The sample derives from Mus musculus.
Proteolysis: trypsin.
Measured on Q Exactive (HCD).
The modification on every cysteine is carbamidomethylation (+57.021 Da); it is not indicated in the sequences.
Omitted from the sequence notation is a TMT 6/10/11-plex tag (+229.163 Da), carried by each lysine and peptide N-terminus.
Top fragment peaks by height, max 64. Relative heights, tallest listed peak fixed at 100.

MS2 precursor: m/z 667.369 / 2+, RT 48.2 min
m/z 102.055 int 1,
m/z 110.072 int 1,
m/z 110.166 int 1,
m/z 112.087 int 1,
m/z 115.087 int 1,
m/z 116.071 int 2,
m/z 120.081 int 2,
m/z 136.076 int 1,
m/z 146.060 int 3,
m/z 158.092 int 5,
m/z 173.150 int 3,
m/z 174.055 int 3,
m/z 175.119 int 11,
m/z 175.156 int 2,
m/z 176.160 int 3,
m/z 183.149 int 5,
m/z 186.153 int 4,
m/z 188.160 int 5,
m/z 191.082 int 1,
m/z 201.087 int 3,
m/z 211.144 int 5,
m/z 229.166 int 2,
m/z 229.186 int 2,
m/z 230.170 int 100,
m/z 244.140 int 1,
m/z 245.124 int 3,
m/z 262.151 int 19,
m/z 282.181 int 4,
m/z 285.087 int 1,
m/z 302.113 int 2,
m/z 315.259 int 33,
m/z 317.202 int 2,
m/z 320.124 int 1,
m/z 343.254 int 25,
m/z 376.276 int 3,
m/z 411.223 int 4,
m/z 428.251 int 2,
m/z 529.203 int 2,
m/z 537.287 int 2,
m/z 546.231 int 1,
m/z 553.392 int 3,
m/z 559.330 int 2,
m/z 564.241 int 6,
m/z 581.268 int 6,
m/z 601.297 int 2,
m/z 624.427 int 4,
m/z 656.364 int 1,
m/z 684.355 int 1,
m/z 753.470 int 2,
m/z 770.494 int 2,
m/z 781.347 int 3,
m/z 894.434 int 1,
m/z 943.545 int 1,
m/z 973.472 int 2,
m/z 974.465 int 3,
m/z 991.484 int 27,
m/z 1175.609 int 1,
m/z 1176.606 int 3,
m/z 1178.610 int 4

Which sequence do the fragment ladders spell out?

The precursor's neutral mass is 1332.723 Da, given m/z 667.369 and charge 2+.

The y series goes from the C-terminus, and its starting value is water plus a proton (19.018):
y1 175.119: +156.101 = R
y2 262.151: +87.032 = S
y 581.268: +319.117 = residues not identified by this step
y 781.347: +200.079 = a gap (could be A + E, in either order)
y 894.434: +113.087 = L/I
y 991.484: +97.050 = P
Last y -> MH+ (whole peptide): 342.25 = L/I with the terminal +229.16

Here is the b series, read from the N-terminus and starting from a proton (1.007):
b1 343.254: +342.247 = L/I with the terminal +229.16
b3 553.392: +210.138 = a gap (could be L/I + P, in either order)
b4 624.427: +71.035 = A
b5 753.470: +129.043 = E
b6 943.545: +190.075 = W(+3.99)
What remains between the final b ion and the whole peptide (MH+, less water)? 372.18 = a gap consistent with W + W

b 943.545 plus y 262.151 differs from the neutral mass plus two protons by 129.04 = E

Record: peptide IPLAEW[+3.9949]ESR, matched; mass 1332.724 Da, calculated. These steps cannot tell L from I.

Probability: 90%
Marked peaks: 102.055 is E immonium; 112.087 is R-NH3 immonium; 158.092 is y1-NH3; 175.119 is y1; 183.149 is internal PL-CO; 201.087 is internal AE; 211.144 is internal PL; 230.170 is tag ion; 244.140 is y2-H2O; 245.124 is y2-NH3; 262.151 is y2; 282.181 is internal PLA; 302.113 is internal EW[+3.9949]-H2O; 315.259 is a1; 320.124 is internal EW[+3.9949]; 343.254 is b1; 411.223 is internal PLAE; 553.392 is b3; 564.241 is y4-NH3; 581.268 is y4; 601.297 is internal PLAEW[+3.9949]; 624.427 is b4; 753.470 is b5; 781.347 is y6; 894.434 is y7; 943.545 is b6; 973.472 is y8-H2O; 974.465 is y8-NH3; 991.484 is y8